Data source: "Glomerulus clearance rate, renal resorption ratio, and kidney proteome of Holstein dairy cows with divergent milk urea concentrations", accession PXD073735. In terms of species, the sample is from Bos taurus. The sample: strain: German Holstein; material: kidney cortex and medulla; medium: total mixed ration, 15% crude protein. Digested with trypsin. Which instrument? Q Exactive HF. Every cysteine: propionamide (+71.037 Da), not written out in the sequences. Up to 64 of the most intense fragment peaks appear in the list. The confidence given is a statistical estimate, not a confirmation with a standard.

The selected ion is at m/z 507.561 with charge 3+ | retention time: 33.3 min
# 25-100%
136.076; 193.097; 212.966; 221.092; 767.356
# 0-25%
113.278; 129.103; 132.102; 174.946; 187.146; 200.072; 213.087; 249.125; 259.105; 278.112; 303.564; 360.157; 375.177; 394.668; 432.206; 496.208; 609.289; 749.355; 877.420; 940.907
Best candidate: GYGYGQGAGTLSM(ox)DK
Confidence: strong
Calculated monoisotopic mass: 1519.6613 Da
Matched intensity: 65%
Cleavages seen: 5 of 14
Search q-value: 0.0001
Protein: Cysteine and glycine-rich protein 1 (CSRP1, Q3MHY1)
Protein positions: 70-84
Precursor neutral mass: 1519.661 Da
Order taken from the database: G1-Y2, Y4-A8, G9-T10, S12-K15
Ions assigned: 129.103: y1-H2O, 136.076: Y immonium, 193.097: a2, 221.092: b2, 278.112: b3, 375.177: y7-H2O^2+, 432.206: y4-CH4SO, 496.208: y4, 609.289: y5, 749.355: y7-H2O, 767.356: y7